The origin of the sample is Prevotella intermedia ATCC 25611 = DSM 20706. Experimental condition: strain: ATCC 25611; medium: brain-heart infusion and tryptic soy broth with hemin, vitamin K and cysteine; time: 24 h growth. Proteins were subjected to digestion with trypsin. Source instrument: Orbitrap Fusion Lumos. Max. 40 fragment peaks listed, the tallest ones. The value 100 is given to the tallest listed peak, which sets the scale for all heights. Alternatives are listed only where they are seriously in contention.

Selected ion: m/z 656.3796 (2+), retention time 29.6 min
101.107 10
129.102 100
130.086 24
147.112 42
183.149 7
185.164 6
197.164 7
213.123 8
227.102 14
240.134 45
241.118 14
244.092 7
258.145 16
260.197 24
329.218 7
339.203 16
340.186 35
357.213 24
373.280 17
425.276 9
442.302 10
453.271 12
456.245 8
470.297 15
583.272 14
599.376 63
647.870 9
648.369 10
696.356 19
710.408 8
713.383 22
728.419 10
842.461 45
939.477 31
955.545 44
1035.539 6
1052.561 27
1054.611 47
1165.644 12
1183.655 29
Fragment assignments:
147.112  y1 +K
260.197  y2 +I
373.280  y3 +L
599.376  y5 +PE
728.419  y6 +E
842.461  y7 +N
955.545  y8 +I
1054.611  y9 +V
1183.655  y10 +E
258.145  b2 +KE
357.213  b3 +V
470.297  b4 +I
713.383  b6 +NE
939.477  b8 +PE
1052.561  b9 +L
1165.644  b10 +I
129.102  y1-H2O
130.086  y1-NH3
710.408  y6-H2O
240.134  b2-H2O
241.118  b2-NH3
339.203  b3-H2O
340.186  b3-NH3
453.271  b4-NH3
696.356  b6-NH3
1035.539  b9-NH3
101.107  a1
329.218  a3
442.302  a4
647.870  precursor-NH3^2
227.102  int(EP)
244.092  int(NE)
456.245  int(EVIN)
648.369  precursor-NH3^2 13C
Candidate: KEVINEPELIK
Reliability: confident, 99%
Also possible: none
Modified residues: none; Elemental formula: C59H102N14O19; Theoretical neutral mass: 1310.7446 Da; Error: +0.1 ppm; Bond coverage: 9 of 10; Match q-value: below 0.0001; Precursor neutral mass: 1310.745 Da; Residues the ladder does not order: P7-E8